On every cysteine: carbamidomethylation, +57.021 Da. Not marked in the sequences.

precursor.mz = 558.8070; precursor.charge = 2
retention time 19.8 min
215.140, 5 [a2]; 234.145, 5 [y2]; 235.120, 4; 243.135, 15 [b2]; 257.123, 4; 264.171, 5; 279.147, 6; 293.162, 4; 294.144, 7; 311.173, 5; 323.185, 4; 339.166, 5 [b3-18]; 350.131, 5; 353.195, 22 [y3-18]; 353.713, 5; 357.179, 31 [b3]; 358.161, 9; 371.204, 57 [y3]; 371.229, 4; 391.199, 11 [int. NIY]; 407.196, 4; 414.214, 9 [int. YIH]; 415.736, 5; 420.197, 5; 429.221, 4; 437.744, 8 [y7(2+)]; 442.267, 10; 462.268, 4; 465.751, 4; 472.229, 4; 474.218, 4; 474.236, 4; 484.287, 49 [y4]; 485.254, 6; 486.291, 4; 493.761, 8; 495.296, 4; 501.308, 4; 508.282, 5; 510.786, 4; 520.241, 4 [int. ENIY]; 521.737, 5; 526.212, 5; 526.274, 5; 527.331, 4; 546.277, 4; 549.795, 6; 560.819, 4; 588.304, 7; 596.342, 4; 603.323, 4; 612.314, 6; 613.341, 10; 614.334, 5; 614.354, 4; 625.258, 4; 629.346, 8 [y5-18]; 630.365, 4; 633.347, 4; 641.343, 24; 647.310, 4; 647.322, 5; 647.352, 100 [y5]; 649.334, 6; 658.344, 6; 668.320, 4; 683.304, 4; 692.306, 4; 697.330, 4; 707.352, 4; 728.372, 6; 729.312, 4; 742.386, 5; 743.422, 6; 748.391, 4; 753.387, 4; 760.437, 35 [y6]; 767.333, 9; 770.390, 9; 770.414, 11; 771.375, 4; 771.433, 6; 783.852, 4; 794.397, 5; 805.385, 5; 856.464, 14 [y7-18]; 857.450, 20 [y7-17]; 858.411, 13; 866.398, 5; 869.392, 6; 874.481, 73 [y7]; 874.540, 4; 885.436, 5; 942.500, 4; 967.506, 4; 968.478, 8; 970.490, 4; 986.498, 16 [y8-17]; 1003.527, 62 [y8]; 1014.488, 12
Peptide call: IENIYIHSK (firm)
Modifications: none; Formula: C51H81N13O15; Theoretical neutral mass: 1115.5975 Da; Bonds covered: 7 of 8; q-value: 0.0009; Measured neutral mass: 1115.599 Da

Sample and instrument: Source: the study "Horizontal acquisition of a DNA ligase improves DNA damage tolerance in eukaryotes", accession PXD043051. In terms of species, the sample is from Adineta vaga. Experimental condition: material: whole animal soluble protein extract. The protease used was trypsin. The data come from timsTOF Pro.